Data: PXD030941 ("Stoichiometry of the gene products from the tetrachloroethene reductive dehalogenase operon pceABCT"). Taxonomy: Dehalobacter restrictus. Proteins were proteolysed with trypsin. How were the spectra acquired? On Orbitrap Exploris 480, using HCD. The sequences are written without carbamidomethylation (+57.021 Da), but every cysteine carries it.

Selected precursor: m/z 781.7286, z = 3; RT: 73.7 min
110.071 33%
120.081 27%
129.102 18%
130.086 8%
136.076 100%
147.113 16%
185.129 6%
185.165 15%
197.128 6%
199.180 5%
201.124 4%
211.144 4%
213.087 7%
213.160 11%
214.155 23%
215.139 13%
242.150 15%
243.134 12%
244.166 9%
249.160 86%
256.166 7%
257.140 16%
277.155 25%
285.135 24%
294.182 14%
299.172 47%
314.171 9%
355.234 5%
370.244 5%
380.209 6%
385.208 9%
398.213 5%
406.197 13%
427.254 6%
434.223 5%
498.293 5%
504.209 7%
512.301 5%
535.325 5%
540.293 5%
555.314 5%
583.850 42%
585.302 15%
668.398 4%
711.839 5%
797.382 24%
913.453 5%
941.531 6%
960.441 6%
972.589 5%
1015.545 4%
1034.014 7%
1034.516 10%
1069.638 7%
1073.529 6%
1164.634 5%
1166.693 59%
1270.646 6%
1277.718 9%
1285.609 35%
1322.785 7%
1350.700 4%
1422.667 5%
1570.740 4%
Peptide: YIELAAIFHPDLYPDYQFK [high]
Modified residues: none
Molecular formula: C115H159N23O30
Calculated monoisotopic mass: 2342.1623 Da
Intensity explained: 62%
Bond coverage: 10 of 18
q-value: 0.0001
Observed mass: 2342.164 Da
Order not fixed by the main ion series: Y1-I2, L4-F8, P10-D11, P14-D15, Y16-Q17
Interpreted peaks: y1 = 147.113, y2 = 294.182, y4 = 585.302, y6 = 797.382, y7 = 960.441, y8 = 1073.529, y10 = 1285.609, y11 = 1422.667, y11²⁺ = 711.839, y17²⁺ = 1034.014, b2 = 277.155, b3 = 406.197, b11 = 1270.646, y1-H2O = 129.102, y1-NH3 = 130.086, a2 = 249.160, int(LA) = 185.129, int(PD) = 213.087, int(IE-CO) = 215.139, int(IE) = 243.134, int(LAA) = 256.166, int(FH-CO) = 257.140, int(FH) = 285.135, int(ELA) = 314.171, int(ELAA) = 385.208, int(IELA) = 427.254, int(PDYQ) = 504.209, immonium H = 110.071, immonium F = 120.081, immonium Y = 136.076, y17²⁺ iso1 = 1034.516